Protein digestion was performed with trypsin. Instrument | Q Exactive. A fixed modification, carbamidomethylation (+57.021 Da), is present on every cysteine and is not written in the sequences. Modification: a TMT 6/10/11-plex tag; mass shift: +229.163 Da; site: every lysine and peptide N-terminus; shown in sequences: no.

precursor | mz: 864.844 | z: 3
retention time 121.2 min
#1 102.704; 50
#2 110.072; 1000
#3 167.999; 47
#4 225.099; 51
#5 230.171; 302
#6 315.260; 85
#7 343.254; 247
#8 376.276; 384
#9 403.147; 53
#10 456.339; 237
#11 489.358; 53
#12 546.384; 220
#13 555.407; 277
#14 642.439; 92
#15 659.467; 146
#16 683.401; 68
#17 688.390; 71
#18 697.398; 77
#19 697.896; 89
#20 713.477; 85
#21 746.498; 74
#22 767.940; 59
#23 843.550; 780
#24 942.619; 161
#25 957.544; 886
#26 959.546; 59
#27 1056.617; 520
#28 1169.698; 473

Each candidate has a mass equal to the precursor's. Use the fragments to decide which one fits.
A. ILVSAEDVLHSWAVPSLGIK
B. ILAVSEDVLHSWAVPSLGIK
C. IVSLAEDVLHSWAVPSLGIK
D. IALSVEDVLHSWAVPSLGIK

Result: A, ILVSAEDVLHSWAVPSLGIK.

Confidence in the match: firm, 99%
Assigned peaks: 110.072 is immonium H | 225.099 is int HS | 230.171 is cleaved tag | 315.260 is a1 | 343.254 is b1 | 376.276 is y1 | 403.147 is int SAED | 456.339 is b2 | 489.358 is y2 | 546.384 is y3 | 555.407 is b3 | 642.439 is b4 | 659.467 is y4 | 688.390 is b11-H2O++ | 697.398 is b11++ | 697.896 is b11++ iso1 | 713.477 is b5 | 746.498 is y5 | 843.550 is y6 | 942.619 is y7 | 957.544 is b7 | 1056.617 is b8 | 1169.698 is b9